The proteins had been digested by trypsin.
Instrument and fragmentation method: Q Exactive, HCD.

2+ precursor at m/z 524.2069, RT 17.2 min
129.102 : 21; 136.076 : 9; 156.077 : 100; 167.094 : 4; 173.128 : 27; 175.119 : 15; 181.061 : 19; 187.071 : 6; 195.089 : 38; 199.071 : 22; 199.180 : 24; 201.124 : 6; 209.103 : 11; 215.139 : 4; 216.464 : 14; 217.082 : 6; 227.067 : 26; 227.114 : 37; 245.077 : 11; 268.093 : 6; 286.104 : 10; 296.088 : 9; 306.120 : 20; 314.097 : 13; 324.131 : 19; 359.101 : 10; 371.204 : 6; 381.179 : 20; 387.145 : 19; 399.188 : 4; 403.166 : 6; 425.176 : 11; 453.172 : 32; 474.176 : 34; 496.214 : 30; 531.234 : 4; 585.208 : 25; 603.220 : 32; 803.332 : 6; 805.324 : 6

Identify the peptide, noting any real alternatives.
EDSLESC(+57.02)AH
Confidence in the match: very strong

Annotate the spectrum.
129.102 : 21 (unassigned); 136.076 : 9 (unassigned); 156.077 : 100 (y1); 167.094 : 4 (unassigned); 173.128 : 27 (int SL-CO); 175.119 : 15 (unassigned); 181.061 : 19 (unassigned); 187.071 : 6 (unassigned); 195.089 : 38 (unassigned); 199.071 : 22 (unassigned); 199.180 : 24 (unassigned); 201.124 : 6 (int SL); 209.103 : 11 (y2-H2O); 215.139 : 4 (unassigned); 216.464 : 14 (unassigned); 217.082 : 6 (a2); 227.067 : 26 (b2-H2O); 227.114 : 37 (y2); 245.077 : 11 (b2); 268.093 : 6 (unassigned); 286.104 : 10 (unassigned); 296.088 : 9 (unassigned); 306.120 : 20 (unassigned); 314.097 : 13 (b3-H2O); 324.131 : 19 (unassigned); 359.101 : 10 (unassigned); 371.204 : 6 (unassigned); 381.179 : 20 (unassigned); 387.145 : 19 (y3); 399.188 : 4 (unassigned); 403.166 : 6 (unassigned); 425.176 : 11 (unassigned); 453.172 : 32 (unassigned); 474.176 : 34 (y4); 496.214 : 30 (unassigned); 531.234 : 4 (unassigned); 585.208 : 25 (y5-H2O); 603.220 : 32 (y5); 803.332 : 6 (y7); 805.324 : 6 (unassigned)

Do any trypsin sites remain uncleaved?
There are none.